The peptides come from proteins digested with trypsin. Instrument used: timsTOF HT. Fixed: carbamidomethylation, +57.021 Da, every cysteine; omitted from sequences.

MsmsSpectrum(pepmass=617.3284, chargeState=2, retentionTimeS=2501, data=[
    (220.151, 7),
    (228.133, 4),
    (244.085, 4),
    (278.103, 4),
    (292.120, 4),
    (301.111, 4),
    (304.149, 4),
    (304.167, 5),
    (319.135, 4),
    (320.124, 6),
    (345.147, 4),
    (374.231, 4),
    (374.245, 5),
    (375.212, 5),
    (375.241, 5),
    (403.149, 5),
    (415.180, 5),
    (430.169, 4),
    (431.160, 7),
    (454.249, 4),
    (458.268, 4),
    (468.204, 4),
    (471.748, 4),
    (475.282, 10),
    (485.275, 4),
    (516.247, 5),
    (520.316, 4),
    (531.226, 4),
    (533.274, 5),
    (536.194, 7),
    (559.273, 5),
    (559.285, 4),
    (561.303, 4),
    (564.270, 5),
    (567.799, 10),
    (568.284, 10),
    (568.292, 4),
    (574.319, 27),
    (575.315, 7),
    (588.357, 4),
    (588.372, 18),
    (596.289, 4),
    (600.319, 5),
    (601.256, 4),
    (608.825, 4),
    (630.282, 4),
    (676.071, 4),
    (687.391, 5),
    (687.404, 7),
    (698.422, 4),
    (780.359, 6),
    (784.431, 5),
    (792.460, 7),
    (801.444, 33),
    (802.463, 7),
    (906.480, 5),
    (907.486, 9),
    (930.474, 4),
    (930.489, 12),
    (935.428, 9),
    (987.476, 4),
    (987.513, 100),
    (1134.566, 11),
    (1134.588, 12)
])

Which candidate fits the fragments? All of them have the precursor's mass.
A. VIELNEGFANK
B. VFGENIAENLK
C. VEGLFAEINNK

B, VFGENIAENLK.

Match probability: 99%
Ion assignments:
228.133: internal NI
304.167: b3
374.245: y3
485.275: y4-H2O
559.285: y10-NH3 2+
567.799: y10 2+
574.319: y5
608.825: prec-NH3 2+
687.404: y6
784.431: y7-NH3
801.444: y7
930.489: y8
987.513: y9
1134.588: y10